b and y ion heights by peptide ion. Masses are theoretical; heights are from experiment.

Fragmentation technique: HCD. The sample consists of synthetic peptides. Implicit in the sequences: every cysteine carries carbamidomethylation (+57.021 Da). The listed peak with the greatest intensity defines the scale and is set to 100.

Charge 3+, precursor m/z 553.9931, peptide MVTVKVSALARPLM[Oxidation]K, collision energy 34
> m=147.113 i=74 = y1
> m=231.116 i=83 = b2
> m=294.148 i=13 = y2
> m=332.164 i=39 = b3
> m=431.232 i=9 = b4
> m=458.276 i=9 = y8++
> m=501.792 i=22 = y9++
> m=504.285 i=22 = y4
> m=551.326 i=48 = y10++
> m=578.847 i=9 = b11++
> m=615.374 i=100 = y11++
> m=658.396 i=9 = b6
> m=660.386 i=26 = y5
> m=664.908 i=30 = y12++
> m=715.432 i=78 = y13++
> m=731.423 i=26 = y6
> m=757.433 i=9 = b14++
> m=764.966 i=13 = y14++
> m=816.465 i=13 = b8
> m=844.507 i=26 = y7
> m=915.544 i=22 = y8
> m=1002.576 i=74 = y9
> m=1101.645 i=48 = y10
> m=1229.740 i=9 = y11

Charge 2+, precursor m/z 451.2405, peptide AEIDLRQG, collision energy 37
> m=201.087 i=51 = b2
> m=360.199 i=20 = y3
> m=473.283 i=91 = y4
> m=588.310 i=46 = y5
> m=701.394 i=100 = y6
> m=830.437 i=11 = y7

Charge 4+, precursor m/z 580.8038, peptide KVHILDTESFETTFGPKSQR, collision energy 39
> m=175.119 i=57 = y1
> m=228.171 i=7 = b2
> m=296.202 i=4 = b5++
> m=303.178 i=13 = y2
> m=308.182 i=9 = y5++
> m=336.693 i=25 = y6++
> m=353.716 i=6 = b6++
> m=365.230 i=29 = b3
> m=390.210 i=26 = y3
> m=404.240 i=11 = b7++
> m=410.227 i=31 = y7++
> m=460.751 i=29 = y8++
> m=478.314 i=23 = b4
> m=511.275 i=40 = y9++
> m=512.277 i=8 = b9++
> m=518.305 i=10 = y4
> m=575.796 i=37 = y10++
> m=591.398 i=10 = b5
> m=615.357 i=44 = y5
> m=649.330 i=16 = y11++
> m=672.379 i=100 = y6
> m=692.846 i=14 = y12++
> m=706.425 i=11 = b6
> m=807.472 i=11 = b7
> m=819.447 i=63 = y7
> m=920.495 i=37 = y8
> m=936.515 i=4 = b8
> m=1021.543 i=26 = y9
> m=1023.547 i=9 = b9
> m=1150.585 i=13 = y10

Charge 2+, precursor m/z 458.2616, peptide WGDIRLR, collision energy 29
> m=175.119 i=20 = y1
> m=279.198 i=100 = y4++
> m=288.203 i=3 = y2
> m=336.711 i=8 = y5++
> m=365.222 i=8 = y6++
> m=628.320 i=6 = b5
> m=729.437 i=6 = y6
> m=741.404 i=3 = b6

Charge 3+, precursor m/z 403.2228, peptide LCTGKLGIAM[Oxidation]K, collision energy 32
> m=147.113 i=85 = y1
> m=239.638 i=2 = y4++
> m=274.122 i=36 = b2
> m=280.647 i=2 = b5++
> m=294.148 i=52 = y2
> m=365.185 i=70 = y3
> m=365.699 i=3 = b7++
> m=375.170 i=3 = b3
> m=388.739 i=18 = y7++
> m=417.249 i=22 = y8++
> m=422.241 i=2 = b8++
> m=432.191 i=2 = b4
> m=467.773 i=44 = y9++
> m=478.269 i=15 = y4
> m=535.291 i=100 = y5
> m=547.788 i=45 = y10++
> m=560.286 i=13 = b5
> m=648.375 i=67 = y6
> m=730.392 i=12 = b7
> m=776.470 i=8 = y7
> m=833.491 i=26 = y8
> m=934.539 i=4 = y9

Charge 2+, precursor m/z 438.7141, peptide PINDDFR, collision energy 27
> m=175.119 i=3 = y1
> m=211.144 i=17 = b2
> m=322.187 i=53 = y2
> m=325.187 i=4 = b3
> m=437.214 i=9 = y3
> m=440.214 i=2 = b4
> m=552.241 i=6 = y4
> m=555.241 i=10 = b5
> m=666.284 i=100 = y5
> m=779.368 i=42 = y6

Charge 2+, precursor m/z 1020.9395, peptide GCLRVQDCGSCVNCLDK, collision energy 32
> m=147.113 i=25 = y1
> m=218.059 i=6 = b2
> m=262.140 i=50 = y2
> m=375.224 i=28 = y3
> m=487.245 i=19 = b4
> m=523.729 i=4 = b9++
> m=535.254 i=39 = y4
> m=567.245 i=3 = b10++
> m=586.313 i=12 = b5
> m=649.297 i=47 = y5
> m=714.372 i=29 = b6
> m=748.366 i=11 = y6
> m=753.816 i=12 = b13++
> m=829.398 i=100 = b7
> m=833.831 i=20 = b14++
> m=908.396 i=9 = y7
> m=912.414 i=5 = y15++
> m=947.887 i=10 = b16++
> m=989.429 i=18 = b8
> m=1046.451 i=5 = b9
> m=1052.450 i=10 = y9
> m=1133.483 i=20 = b10
> m=1212.481 i=40 = y10
> m=1293.513 i=15 = b11
> m=1392.582 i=25 = b12
> m=1506.625 i=18 = b13

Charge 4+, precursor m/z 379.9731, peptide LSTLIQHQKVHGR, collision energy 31
> m=175.119 i=41 = y1
> m=185.103 i=5 = y3++
> m=201.123 i=11 = b2
> m=232.140 i=23 = y2
> m=234.638 i=5 = y4++
> m=242.145 i=8 = y6+++
> m=287.832 i=2 = y7+++
> m=298.685 i=2 = y5++
> m=302.171 i=5 = b3
> m=362.714 i=4 = y6++
> m=368.212 i=13 = y9+++
> m=369.199 i=49 = y3
> m=405.907 i=13 = y10+++
> m=431.244 i=84 = y7++
> m=439.590 i=6 = y11+++
> m=468.268 i=35 = y4
> m=468.600 i=3 = y12+++
> m=495.273 i=26 = y8++
> m=551.815 i=100 = y9++
> m=596.363 i=40 = y5
> m=608.357 i=72 = y10++
> m=658.881 i=7 = y11++
> m=724.421 i=38 = y6
> m=861.480 i=28 = y7
> m=989.539 i=7 = y8

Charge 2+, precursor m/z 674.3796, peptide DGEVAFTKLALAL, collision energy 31
> m=132.102 i=47 = y1
> m=173.056 i=40 = b2
> m=203.139 i=63 = y2
> m=302.098 i=100 = b3
> m=316.223 i=5 = y3
> m=401.167 i=25 = b4
> m=472.204 i=22 = b5
> m=516.772 i=5 = b10++
> m=619.272 i=10 = b6
> m=628.439 i=16 = y6
> m=720.320 i=8 = b7
> m=729.487 i=21 = y7
> m=876.555 i=37 = y8
> m=947.592 i=37 = y9
> m=961.499 i=17 = b9
> m=1032.536 i=47 = b10
> m=1145.620 i=17 = b11
> m=1216.657 i=6 = b12

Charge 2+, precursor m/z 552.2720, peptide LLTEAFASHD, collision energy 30
> m=227.175 i=54 = b2
> m=271.104 i=31 = y2
> m=328.223 i=12 = b3
> m=358.136 i=29 = y3
> m=429.173 i=25 = y4
> m=439.188 i=7 = y8++
> m=457.266 i=2 = b4
> m=495.730 i=2 = y9++
> m=528.303 i=2 = b5
> m=576.241 i=34 = y5
> m=647.278 i=54 = y6
> m=776.321 i=28 = y7
> m=877.369 i=100 = y8
> m=990.453 i=10 = y9

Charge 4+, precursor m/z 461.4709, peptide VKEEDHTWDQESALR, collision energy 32
> m=175.119 i=29 = y1
> m=223.640 i=5 = y4++
> m=228.171 i=10 = b2
> m=288.203 i=35 = y2
> m=357.213 i=3 = b3
> m=359.240 i=47 = y3
> m=369.674 i=1 = b6++
> m=420.198 i=4 = b7++
> m=446.272 i=100 = y4
> m=486.256 i=2 = b4
> m=513.238 i=4 = b8++
> m=553.267 i=1 = y9++
> m=570.751 i=33 = b9++
> m=575.315 i=20 = y5
> m=601.283 i=3 = b5
> m=634.781 i=11 = b10++
> m=699.302 i=2 = b11++
> m=738.342 i=4 = b6
> m=839.389 i=5 = b7
> m=1140.496 i=3 = b9

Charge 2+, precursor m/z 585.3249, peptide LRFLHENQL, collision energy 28
> m=260.160 i=8 = y2
> m=270.192 i=5 = b2
> m=334.206 i=7 = b5++
> m=374.203 i=7 = y3
> m=398.727 i=15 = b6++
> m=417.261 i=3 = b3
> m=455.748 i=53 = b7++
> m=503.246 i=4 = y4
> m=519.778 i=100 = b8++
> m=528.783 i=18 = y8++
> m=530.345 i=22 = b4
> m=640.305 i=13 = y5
> m=667.404 i=35 = b5
> m=796.446 i=22 = b6
> m=900.457 i=3 = y7
> m=910.489 i=17 = b7